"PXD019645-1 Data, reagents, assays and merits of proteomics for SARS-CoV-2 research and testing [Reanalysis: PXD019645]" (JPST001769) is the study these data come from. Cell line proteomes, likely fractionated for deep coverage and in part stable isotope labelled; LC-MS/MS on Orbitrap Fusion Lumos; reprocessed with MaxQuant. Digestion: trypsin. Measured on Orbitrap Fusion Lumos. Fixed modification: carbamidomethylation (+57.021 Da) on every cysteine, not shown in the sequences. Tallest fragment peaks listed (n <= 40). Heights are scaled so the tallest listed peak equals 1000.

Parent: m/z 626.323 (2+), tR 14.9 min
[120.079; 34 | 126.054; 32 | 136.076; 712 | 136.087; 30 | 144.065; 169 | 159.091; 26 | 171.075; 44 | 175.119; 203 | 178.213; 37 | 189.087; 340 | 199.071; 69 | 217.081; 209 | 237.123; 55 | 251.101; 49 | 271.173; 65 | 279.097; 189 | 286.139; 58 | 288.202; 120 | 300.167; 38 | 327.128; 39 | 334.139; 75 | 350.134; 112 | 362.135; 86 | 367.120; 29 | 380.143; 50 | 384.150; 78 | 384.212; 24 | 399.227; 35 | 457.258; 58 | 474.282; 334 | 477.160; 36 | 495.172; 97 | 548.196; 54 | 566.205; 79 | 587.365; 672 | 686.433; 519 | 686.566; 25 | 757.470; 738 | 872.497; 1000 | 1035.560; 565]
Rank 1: DTYDAVLWLR
Chance of being right: 99%
Competing matches: none
Modifications: none | Formula: C58H86N14O17 | Monoisotopic mass: 1250.6295 Da | Matched intensity: 90% | Neutral mass: 1250.631 Da
Peak identities: 872.497 -> y7 | 757.470 -> y6 | 136.076 -> imm Y | 587.365 -> y4 | 1035.560 -> y8 | 686.433 -> y5 | 189.087 -> a2 | 474.282 -> y3 | 217.081 -> b2 | 175.119 -> y1 | 279.097 -> int(YD) | 288.202 -> y2 | 350.134 -> int(YDA) | 495.172 -> b4 | 362.135 -> b3-H2O | 566.205 -> b5 | 199.071 -> b2-H2O | 271.173 -> y2-NH3 | 457.258 -> y3-NH3 | 286.139 -> int(DAV) | 548.196 -> b5-H2O | 380.143 -> b3 | 251.101 -> int(YD-CO) | 477.160 -> b4-H2O | 159.091 -> imm W